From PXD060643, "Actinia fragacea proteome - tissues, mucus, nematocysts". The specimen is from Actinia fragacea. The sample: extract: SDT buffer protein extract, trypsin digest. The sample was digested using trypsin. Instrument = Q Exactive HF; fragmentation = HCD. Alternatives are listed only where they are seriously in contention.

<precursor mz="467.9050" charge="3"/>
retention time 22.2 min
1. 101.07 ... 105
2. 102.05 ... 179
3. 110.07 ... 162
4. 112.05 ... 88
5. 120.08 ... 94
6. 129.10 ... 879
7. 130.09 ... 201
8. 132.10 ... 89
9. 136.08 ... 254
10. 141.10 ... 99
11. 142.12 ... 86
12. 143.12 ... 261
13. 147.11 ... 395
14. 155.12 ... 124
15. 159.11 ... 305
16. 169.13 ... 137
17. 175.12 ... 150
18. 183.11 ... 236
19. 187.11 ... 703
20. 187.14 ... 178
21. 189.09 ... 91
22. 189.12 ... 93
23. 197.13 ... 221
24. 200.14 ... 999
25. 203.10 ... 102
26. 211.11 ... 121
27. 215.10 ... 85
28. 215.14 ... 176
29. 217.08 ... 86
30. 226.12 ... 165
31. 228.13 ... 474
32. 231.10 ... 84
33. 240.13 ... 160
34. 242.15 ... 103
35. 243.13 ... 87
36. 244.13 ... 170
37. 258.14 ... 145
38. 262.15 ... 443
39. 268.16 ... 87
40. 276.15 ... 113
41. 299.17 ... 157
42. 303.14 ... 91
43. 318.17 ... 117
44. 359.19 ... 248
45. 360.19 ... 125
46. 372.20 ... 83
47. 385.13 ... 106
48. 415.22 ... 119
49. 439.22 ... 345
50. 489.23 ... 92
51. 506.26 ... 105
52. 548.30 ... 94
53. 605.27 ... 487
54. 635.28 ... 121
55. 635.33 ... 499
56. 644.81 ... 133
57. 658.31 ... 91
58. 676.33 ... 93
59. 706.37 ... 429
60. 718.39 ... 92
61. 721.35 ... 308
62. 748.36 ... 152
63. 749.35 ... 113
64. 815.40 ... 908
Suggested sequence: ITEDKPLPMDSR
Conf.: very high, 99%
Runners-up: none close
Modifications: none | Chemical formula: C59H100N16O21S | Mass error: -2.7 ppm | Share of listed intensity explained: 21% | Bonds covered: 6 of 11 | Neutral mass: 1400.693 Da | Order taken from the database: E3-K5, P6-L7, P8-D10
Interpreted peaks:
mz,ion
175.12,y1
262.15,y2
605.27,y5
303.14,y5++
815.40,y7
644.81,y11++
215.14,b2
197.13,b2-H2O
187.14,a2
102.05,immonium E